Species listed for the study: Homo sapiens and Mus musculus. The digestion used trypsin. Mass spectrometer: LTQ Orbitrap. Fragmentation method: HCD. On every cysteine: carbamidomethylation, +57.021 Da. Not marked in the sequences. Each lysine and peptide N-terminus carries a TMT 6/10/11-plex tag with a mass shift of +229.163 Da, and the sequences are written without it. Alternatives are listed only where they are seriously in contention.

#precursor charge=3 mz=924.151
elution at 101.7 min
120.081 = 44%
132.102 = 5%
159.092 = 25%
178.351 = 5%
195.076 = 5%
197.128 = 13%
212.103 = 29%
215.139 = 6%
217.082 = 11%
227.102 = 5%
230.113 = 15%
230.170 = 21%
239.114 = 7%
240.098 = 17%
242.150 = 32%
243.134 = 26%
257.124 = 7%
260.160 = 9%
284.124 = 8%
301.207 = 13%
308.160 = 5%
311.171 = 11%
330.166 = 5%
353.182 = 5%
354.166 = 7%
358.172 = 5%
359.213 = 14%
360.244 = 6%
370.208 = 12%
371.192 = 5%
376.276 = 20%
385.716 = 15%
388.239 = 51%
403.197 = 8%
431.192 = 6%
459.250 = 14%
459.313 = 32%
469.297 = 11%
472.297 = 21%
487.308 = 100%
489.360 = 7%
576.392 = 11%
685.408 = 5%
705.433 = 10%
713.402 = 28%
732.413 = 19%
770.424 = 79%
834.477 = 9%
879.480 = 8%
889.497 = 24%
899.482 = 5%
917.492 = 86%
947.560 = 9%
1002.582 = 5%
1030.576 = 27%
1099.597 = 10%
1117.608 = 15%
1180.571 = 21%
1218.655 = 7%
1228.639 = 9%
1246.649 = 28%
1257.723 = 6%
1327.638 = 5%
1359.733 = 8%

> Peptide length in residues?
The peptide is 19 residues long.

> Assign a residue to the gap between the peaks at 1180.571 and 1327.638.
The gap amounts to 147.067; the matching residue is phenylalanine (F) at residue mass 147.068.

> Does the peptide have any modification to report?
No modifications to list.

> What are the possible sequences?
ELPYFEGDFWPNVLEESIK
Est. probability: 99%

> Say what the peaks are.
- 120.081: imm. F
- 713.402: y10-H2O 2+
- 159.092: imm. W
- 472.297: b2
- 230.170: tag ion
- 1180.571: b8
- 376.276: y1
- 732.413: b4
- 359.213: b1
- 311.171: int. PNV
- 576.392: y3
- 705.433: y4
- 834.477: y5
- 947.560: y6
- 879.480: b5
- 489.360: y2
- 1257.723: y9
- 1327.638: b9
- 330.166: int. ESI

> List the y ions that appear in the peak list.
y1, y2, y3, y4, y5, y6 and y9.

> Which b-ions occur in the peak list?
b1, b2, b4, b5, b8 and b9.

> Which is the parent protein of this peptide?
Histone acetyltransferase p300 (EP300, Q09472, Homo sapiens), residues 1500 to 1518 (not unique: other genes encoding it, 4).